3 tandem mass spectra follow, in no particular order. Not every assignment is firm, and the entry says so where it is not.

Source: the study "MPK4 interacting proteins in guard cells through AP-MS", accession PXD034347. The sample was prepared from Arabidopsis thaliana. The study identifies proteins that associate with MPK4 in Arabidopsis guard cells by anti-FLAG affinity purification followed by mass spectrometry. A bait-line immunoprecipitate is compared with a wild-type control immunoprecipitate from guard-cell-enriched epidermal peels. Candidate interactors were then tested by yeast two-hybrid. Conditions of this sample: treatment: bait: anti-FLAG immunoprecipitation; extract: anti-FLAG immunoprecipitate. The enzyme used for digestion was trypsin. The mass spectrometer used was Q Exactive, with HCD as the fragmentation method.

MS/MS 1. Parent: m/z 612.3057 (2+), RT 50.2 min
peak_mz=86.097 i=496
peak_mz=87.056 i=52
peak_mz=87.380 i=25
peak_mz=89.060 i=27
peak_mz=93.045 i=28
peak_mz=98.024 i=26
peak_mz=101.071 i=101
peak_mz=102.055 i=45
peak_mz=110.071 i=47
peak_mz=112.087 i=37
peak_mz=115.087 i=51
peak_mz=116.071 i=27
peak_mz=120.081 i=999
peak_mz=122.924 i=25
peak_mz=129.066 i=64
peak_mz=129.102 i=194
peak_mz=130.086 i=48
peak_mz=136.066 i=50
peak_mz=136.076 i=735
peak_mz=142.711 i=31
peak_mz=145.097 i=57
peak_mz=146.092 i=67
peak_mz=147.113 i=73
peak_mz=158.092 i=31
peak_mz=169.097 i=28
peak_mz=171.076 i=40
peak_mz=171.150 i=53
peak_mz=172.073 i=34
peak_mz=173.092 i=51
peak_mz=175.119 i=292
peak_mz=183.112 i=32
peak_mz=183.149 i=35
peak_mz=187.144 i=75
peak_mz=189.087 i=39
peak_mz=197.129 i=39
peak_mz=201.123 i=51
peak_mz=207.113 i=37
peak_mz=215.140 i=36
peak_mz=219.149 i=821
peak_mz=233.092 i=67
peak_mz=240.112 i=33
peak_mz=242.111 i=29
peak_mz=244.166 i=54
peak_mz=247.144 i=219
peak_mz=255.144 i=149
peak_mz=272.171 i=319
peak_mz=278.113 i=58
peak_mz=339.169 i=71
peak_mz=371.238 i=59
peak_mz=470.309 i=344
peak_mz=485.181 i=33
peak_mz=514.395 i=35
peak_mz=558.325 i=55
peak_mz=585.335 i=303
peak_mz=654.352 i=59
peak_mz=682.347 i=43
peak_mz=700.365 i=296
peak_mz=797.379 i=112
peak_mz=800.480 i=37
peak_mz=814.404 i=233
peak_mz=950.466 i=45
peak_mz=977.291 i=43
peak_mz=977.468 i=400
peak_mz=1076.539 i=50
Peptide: FVYNN[Deamidated]DVVPR
Assignment confidence: almost certain
Modified residues: deamidation on N5
Matched intensity: 69%
Residues whose order the peaks leave open: none
Annotated peaks:
ion	m/z
y1	175.119
y2	272.171
y3	371.238
y4	470.309
y5	585.335
y6	700.365
y7	814.404
y8	977.468
y9	1076.539
b2	247.144
y1-NH3	158.092
y2-NH3	255.144
y6-H2O	682.347
y7-NH3	797.379
a2	219.149
internal VP	197.129
internal YN	278.113
imm. N	87.056
imm. R-NH3	112.087
imm. F	120.081
imm. Y	136.076

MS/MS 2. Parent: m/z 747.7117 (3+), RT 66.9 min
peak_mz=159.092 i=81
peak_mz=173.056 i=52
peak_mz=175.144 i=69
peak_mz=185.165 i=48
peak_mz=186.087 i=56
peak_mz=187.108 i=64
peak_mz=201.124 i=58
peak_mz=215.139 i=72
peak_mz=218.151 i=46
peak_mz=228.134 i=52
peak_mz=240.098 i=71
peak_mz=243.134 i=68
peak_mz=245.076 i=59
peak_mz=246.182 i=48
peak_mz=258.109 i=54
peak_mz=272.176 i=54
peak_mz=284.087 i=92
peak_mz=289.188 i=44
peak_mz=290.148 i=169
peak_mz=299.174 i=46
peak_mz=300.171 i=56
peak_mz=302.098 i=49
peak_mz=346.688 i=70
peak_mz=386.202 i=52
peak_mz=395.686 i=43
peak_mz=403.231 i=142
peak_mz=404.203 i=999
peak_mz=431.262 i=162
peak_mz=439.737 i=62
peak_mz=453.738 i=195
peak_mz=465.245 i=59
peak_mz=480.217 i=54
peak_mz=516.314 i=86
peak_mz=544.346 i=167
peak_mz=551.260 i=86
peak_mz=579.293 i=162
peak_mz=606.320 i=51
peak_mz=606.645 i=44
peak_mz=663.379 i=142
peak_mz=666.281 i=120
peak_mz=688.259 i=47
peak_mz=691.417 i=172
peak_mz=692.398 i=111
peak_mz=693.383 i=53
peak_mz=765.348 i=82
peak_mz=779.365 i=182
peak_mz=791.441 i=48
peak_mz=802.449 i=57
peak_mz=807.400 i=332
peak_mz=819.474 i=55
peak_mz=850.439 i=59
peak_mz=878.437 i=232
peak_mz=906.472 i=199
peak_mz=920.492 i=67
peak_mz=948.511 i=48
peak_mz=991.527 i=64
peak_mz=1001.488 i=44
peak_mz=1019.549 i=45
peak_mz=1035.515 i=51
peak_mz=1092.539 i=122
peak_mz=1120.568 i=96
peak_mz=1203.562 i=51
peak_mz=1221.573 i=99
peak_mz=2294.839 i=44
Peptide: SYTNLLDLASGNFPVMGRER as its M+1 isotope
Assignment confidence: about even
Annotated peaks:
ion	m/z
b7	807.400
b9	991.527
parent++	1120.568

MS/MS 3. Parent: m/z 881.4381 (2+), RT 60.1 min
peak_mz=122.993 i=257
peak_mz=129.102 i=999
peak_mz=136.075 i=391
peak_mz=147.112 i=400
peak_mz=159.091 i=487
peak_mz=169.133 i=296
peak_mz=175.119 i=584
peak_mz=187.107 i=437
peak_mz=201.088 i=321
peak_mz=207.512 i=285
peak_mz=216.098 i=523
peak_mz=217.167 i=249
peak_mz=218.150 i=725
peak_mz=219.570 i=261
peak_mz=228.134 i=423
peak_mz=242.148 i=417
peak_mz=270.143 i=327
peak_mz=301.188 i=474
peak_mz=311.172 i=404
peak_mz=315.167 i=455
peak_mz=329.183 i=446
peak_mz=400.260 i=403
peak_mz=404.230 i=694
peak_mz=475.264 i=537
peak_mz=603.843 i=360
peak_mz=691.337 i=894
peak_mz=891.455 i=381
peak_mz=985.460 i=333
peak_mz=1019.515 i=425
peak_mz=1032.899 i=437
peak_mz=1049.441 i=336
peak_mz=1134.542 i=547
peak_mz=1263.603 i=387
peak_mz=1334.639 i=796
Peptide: VSAGLAEN[Deamidated]QSLSEAWAK
Assignment confidence: highly likely
Modified residues: deamidation on N8
Matched intensity: 65%
Residues whose order the peaks leave open: V1-S2, A3-G4, S10-L11, S12-E13
Annotated peaks:
ion	m/z
y1	147.112
y2	218.150
y3	404.230
y4	475.264
y6	691.337
y8	891.455
y9	1019.515
y10	1134.542
y11	1263.603
y12	1334.639
b2	187.107
b4	315.167
y1-H2O	129.102
internal AE	201.088
internal QS	216.098
internal AGL	242.148
internal QSL-H2O	311.172
internal QSL	329.183
imm. W	159.091